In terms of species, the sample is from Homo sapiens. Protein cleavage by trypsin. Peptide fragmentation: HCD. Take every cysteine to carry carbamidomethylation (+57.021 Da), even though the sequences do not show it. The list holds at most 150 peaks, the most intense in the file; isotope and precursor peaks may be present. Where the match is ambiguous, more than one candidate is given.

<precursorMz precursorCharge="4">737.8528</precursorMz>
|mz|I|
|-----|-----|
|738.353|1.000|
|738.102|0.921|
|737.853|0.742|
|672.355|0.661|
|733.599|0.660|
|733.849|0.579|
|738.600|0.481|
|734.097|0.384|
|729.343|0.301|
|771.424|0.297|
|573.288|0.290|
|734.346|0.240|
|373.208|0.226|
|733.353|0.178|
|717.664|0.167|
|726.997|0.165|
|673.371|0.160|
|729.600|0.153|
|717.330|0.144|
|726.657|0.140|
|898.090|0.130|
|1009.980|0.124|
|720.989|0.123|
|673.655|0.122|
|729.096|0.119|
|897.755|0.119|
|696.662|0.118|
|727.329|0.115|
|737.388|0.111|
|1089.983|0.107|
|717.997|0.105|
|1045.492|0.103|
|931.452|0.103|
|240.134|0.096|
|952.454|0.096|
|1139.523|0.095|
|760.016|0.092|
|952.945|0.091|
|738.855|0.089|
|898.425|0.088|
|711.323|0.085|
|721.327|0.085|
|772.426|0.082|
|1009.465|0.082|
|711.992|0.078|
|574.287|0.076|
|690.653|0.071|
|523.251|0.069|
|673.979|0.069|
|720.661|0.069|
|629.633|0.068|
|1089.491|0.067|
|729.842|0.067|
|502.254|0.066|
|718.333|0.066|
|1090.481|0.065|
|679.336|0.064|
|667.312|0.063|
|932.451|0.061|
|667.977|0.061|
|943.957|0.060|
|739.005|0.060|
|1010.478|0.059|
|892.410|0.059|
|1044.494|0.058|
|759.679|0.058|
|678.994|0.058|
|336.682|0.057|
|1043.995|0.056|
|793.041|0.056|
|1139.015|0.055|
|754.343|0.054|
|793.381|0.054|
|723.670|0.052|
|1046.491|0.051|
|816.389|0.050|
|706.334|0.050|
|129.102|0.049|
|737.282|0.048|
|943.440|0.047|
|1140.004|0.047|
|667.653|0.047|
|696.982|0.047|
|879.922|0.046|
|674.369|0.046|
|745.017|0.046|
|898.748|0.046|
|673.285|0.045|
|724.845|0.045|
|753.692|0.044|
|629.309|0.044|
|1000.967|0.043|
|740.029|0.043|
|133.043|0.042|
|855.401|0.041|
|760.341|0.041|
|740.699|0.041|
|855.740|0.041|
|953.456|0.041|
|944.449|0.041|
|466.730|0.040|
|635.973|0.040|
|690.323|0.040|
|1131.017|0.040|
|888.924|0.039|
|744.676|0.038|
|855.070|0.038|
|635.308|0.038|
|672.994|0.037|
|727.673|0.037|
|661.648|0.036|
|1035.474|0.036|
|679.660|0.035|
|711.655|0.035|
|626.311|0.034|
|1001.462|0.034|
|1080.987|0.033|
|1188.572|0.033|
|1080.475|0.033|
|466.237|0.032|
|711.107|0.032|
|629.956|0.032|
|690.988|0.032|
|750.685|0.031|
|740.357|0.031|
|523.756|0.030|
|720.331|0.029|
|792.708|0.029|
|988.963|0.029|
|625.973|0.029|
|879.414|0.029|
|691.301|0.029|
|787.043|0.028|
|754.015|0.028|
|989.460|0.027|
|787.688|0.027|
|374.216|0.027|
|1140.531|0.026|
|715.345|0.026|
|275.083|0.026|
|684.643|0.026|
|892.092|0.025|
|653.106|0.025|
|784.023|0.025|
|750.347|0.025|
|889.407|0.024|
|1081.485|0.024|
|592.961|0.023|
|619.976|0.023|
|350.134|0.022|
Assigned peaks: 373.21 is y3 +PEK; 502.25 is y4 +E; 573.29 is y5 +A; 672.36 is y6 +V; 336.68 is y6(2+); 771.42 is y7 +V; 931.45 is y8 +C; 466.24 is y8(2+); 1045.49 is y9 +N; 523.25 is y9(2+); 988.96 is y17(2+); 740.03 is y19(3+) +IK; 855.07 is y22(3+) +TDE; 897.76 is y23(3+) +Q; 1188.57 is b10; 952.45 is b16(2+); 635.31 is b16(3+); 1009.47 is b17(2+) +N; 1089.49 is b18(2+) +C; 726.66 is b18(3+); 1139.02 is b19(2+) +V; 759.68 is b19(3+); 792.71 is b20(3+) +V; 816.39 is b21(3+) +A; 129.10 is y1-H2O; 1044.00 is y18-H2O(2+); 240.13 is b2-H2O; 879.41 is b15-H2O(2+); 879.92 is b15-NH3(2+); 943.44 is b16-H2O(2+); 1000.97 is b17-NH3(2+); 1080.48 is b18-H2O(2+); 733.35 is p-H2O(4+); 733.60 is p-NH3(4+); 737.85 is p(4+); 275.08 is internal-NC; 133.04 is C(cam) immonium; 523.76 is y9(2+)+i; 574.29 is y5+i; 727.00 is b18(3+)+i; 727.33 is b18(3+)+2i; 733.85 is p-NH3(4+)+i; 734.10 is p-NH3(4+)+2i; 734.35 is p-NH3(4+)+3i; 738.10 is p(4+)+i; 738.35 is p(4+)+2i; 738.60 is p(4+)+3i; 740.36 is y19(3+)+i; 760.02 is b19(3+)+i; 772.43 is y7+i; 793.04 is b20(3+)+i; 793.38 is b20(3+)+2i; 855.40 is y22(3+)+i; 855.74 is y22(3+)+2i; 898.09 is y23(3+)+i; 898.43 is y23(3+)+2i; 932.45 is y8+i; 989.46 is y17(2+)+i; 1001.46 is b17-NH3(2+)+i; 1044.49 is y18-H2O(2+)+i; 1046.49 is y9+i; 1139.52 is b19(2+)+i
Peptide matches:
1. EKQTDEIKDTRNESTQNCVVAEPEK (near certain, 99%)
PTMs: only the fixed ones
Chemical formula: C119H198N36O49S
Calculated mass: 2947.3829 Da
Intensity explained: 65%
Backbone bonds with an ion: 12 of 24
From protein: Alpha-S1-casein (CSN1S1, P47710)
Organism: Homo sapiens
Neutral mass: 2947.382 Da
Residues the ladder does not order: E1-K2, T4-E6, I7-K8, D9-T10, R11-Q16, P23-K25